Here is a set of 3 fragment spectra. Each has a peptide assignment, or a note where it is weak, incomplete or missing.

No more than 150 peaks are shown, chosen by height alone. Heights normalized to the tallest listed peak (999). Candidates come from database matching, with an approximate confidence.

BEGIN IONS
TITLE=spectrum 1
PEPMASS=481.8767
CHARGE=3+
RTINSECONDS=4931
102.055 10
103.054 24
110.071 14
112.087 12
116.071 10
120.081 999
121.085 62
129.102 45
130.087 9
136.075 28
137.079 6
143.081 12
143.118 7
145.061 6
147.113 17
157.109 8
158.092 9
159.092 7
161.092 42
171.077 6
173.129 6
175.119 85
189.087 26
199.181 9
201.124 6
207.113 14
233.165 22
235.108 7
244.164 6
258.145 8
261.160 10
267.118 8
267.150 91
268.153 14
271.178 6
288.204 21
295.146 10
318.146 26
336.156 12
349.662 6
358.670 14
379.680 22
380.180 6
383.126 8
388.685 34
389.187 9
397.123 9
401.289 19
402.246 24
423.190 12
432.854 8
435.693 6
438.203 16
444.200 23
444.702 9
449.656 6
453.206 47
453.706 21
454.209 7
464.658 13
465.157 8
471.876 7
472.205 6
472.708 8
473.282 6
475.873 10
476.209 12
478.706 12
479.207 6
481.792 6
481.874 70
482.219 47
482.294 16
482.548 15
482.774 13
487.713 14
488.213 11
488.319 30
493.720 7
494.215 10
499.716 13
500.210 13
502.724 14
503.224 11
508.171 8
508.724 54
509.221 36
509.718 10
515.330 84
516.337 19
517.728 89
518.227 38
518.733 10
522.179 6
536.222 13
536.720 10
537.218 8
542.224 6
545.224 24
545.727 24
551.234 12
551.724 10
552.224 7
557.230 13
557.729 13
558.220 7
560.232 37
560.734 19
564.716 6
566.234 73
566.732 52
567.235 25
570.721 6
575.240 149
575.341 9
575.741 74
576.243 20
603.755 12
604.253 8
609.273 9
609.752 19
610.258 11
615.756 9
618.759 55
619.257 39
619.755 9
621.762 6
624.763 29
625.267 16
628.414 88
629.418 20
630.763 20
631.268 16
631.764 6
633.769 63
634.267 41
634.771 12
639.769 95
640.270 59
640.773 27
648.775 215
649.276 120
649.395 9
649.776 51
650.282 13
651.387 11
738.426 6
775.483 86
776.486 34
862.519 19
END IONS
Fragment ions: 175.119 y1+; 288.204 y2+; 401.289 y3+; 488.319 y4+; 651.387 y5+; 453.206 y7++; 517.728 y8++; 575.240 y9++; 648.775 y10++; 432.854 y10+++; 295.146 b2+; 157.109 y1-H2O+; 158.092 y1-NH3+; 271.178 y2-NH3+; 444.200 y7-H2O++; 508.724 y8-H2O++; 566.234 y9-H2O++; 639.769 y10-H2O++; 267.150 a2+; 475.873 p-H2O+++; 481.874 p+++; 173.129 internal-SL-CO; 201.124 internal-SL; 102.055 Imm-E; 112.087 Imm-R-NH3; 120.081 Imm-F; 136.075 Imm-Y; 121.085 Imm-F M+1; 137.079 Imm-Y M+1; 268.153 a2+ M+1; 444.702 y7-H2O++ M+1; 453.706 y7++ M+1; 454.209 y7++ M+2; 476.209 p-H2O+++ M+1; 509.221 y8-H2O++ M+1; 509.718 y8-H2O++ M+2; 518.227 y8++ M+1; 518.733 y8++ M+2; 566.732 y9-H2O++ M+1; 567.235 y9-H2O++ M+2; 575.741 y9++ M+1; 576.243 y9++ M+2; 640.270 y10-H2O++ M+1; 640.773 y10-H2O++ M+2; 649.276 y10++ M+1; 649.776 y10++ M+2; 650.282 y10++ M+3
Putative peptide: FFDEESYSLLR and a calcium ion in place of two protons (+37.947 Da), position not fixed by the fragments (90%)
Organism: Homo sapiens

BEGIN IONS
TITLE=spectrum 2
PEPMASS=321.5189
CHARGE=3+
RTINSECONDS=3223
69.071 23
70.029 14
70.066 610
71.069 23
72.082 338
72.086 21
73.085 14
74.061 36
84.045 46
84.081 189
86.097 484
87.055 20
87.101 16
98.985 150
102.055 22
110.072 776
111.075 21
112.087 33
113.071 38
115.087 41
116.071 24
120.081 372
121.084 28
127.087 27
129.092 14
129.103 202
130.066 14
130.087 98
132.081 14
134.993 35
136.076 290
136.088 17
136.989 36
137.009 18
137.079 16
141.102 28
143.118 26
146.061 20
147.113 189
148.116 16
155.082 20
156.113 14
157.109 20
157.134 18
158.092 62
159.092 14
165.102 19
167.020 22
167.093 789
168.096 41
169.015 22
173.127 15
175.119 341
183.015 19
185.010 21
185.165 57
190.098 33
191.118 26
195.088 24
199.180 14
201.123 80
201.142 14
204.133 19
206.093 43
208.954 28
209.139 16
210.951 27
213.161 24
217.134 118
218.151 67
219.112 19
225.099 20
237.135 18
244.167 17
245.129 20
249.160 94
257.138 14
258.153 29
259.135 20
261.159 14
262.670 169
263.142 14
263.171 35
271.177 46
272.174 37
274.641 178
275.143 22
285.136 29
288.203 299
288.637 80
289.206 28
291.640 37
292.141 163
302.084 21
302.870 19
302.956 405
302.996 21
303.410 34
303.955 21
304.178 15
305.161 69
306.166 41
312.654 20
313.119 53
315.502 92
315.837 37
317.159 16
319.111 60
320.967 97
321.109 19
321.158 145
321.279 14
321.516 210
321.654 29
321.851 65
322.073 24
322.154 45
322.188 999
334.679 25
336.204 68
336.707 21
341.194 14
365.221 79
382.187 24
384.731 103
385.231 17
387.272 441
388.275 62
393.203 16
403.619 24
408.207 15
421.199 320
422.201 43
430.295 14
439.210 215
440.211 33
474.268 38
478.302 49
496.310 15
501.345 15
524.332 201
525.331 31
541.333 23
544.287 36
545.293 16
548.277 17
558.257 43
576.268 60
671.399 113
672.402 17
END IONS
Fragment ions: 175.119 y1+; 288.203 y2+; 387.272 y3+; 524.332 y4+; 262.670 y4++; 671.399 y5+; 336.204 y5++; 155.082 b2+; 292.141 b3+; 439.210 b4+; 576.268 b5+; 288.637 b5++; 157.109 y1-H2O+; 158.092 y1-NH3+; 271.177 y2-NH3+; 421.199 b4-H2O+; 558.257 b5-H2O+; 127.087 a2+; 548.277 a5+; 321.516 p+++; 185.165 internal-VI-CO; 209.139 internal-HV-CO; 213.161 internal-VI; 237.135 internal-HV; 257.138 internal-HF-CO; 285.136 internal-HF; 72.082 Imm-V; 86.097 Imm-L/I; 110.072 Imm-H; 112.087 Imm-R-NH3; 120.081 Imm-F; 73.085 Imm-V M+1; 87.101 Imm-L/I M+1; 111.075 Imm-H M+1; 121.084 Imm-F M+1; 263.171 y4++ M+1; 289.206 y2+ M+1; 321.851 p+++ M+1; 336.707 y5++ M+1; 388.275 y3+ M+1; 422.201 b4-H2O+ M+1; 440.211 b4+ M+1; 525.331 y4+ M+1; 672.402 y5+ M+1
Putative peptide: T[Dehydrated]AHFHVIR (60%) or T[Dehydrated]AHHFVIR (10%)

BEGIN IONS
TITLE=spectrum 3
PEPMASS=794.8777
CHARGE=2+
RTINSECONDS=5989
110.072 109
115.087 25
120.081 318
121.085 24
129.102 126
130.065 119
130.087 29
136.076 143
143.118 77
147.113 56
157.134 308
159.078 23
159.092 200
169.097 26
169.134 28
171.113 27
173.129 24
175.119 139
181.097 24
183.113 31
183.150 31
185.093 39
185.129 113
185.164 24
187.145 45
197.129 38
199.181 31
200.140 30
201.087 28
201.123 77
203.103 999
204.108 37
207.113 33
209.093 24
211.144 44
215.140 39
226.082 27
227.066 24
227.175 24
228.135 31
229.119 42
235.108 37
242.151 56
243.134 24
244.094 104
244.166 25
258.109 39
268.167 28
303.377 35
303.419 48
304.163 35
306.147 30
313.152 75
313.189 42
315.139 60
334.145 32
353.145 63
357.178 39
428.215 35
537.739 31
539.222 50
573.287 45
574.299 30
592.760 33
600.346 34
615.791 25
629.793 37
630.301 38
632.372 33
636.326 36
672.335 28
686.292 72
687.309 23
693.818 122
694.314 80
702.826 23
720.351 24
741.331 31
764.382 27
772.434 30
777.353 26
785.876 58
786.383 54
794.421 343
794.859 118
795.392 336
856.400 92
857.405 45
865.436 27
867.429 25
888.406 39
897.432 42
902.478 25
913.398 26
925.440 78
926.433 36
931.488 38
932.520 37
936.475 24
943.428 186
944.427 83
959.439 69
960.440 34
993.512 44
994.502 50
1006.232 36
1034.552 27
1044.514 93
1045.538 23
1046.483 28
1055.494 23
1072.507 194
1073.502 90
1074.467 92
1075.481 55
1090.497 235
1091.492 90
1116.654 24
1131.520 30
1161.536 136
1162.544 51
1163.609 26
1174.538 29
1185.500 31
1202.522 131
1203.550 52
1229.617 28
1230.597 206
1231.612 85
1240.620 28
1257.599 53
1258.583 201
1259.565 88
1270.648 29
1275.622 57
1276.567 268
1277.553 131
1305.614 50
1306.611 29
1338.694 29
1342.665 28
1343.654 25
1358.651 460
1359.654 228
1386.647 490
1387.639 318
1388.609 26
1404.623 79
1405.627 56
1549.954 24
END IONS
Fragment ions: none
Putative peptide: not identified

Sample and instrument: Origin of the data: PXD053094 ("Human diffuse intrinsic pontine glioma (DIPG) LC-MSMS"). Derived from Homo sapiens. Recorded for this sample: material: anti-Flag immunoprecipitate from whole-cell lysate; extract: Flag affinity pull-down, SDS-PAGE gel bands. Protease for the digest: trypsin. Mass spectrometer Q Exactive HF, fragmentation HCD.